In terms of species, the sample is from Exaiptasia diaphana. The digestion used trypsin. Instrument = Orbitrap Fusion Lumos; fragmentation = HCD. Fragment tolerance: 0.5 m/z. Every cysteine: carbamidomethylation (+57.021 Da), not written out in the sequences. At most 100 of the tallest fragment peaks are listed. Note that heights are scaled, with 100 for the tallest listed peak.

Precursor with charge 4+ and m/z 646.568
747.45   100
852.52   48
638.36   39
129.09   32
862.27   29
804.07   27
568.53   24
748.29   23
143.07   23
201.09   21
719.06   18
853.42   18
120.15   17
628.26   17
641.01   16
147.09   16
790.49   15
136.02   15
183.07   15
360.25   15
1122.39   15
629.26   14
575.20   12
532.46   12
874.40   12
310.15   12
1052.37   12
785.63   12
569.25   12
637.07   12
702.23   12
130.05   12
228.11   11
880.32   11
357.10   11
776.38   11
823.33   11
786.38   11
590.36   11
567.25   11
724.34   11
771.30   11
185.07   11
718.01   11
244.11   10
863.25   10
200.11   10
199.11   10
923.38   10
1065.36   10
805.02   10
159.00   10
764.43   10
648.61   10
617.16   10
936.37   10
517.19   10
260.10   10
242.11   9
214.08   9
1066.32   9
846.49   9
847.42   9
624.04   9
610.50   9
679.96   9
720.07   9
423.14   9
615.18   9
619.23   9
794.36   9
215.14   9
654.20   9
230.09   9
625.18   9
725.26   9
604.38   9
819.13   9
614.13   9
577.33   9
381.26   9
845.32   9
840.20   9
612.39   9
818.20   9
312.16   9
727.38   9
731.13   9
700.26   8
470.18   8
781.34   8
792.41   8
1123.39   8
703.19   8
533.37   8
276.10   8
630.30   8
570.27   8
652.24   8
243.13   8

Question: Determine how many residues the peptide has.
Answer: 22 amino acid residues.

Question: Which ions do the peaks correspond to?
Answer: 147.09 [y1], 310.15 [y2], 381.26 [y3], 567.25 [y5], 719.06 [y12^2+], 747.45 [y13^2+], 804.07 [y14^2+], 852.52 [y15^2+], 880.32 [b7], 638.36 [b11^2+], 129.09 [y1-18], 312.16 [b3-18], 201.09 [a2], 136.02 [immonium Y]

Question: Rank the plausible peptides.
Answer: EVTKM[+15.9949]DCPLGEEDRNLLSVAYK (confident)

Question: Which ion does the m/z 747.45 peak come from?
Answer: At m/z 747.45 the ion is y13^2+, which denotes the last 13 residues (GEEDRNLLSVAYK), charge 2+.

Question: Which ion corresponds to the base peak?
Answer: m/z 747.45 is due to y13^2+, that is, the last 13 residues (GEEDRNLLSVAYK), charge 2+.